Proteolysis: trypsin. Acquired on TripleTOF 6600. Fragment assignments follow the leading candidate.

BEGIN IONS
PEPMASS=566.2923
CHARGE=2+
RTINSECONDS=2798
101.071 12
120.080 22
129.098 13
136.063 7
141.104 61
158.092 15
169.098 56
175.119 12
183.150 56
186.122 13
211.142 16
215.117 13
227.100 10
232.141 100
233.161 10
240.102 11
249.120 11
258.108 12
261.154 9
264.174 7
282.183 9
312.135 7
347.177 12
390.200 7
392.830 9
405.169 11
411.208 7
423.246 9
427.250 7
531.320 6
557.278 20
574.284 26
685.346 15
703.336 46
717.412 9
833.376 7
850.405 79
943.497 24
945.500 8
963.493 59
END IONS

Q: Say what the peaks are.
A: immonium Q (101.071), immonium F (120.080), a2 (141.104), y1-NH3 (158.092), b2 (169.098), y1 (175.119), y2-NH3 (215.117), y2 (232.141), EQ internal (258.108), b3-H2O (264.174), b3 (282.183), LFE internal (390.200), y6 (703.336), y7-NH3 (833.376), y7 (850.405), y8 (963.493)

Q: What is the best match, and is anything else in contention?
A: APLFEQVDGR - very strong

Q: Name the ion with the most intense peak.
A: The ion y2 gives the peak at m/z 232.141; it corresponds to the last 2 residues (GR), charge 1+.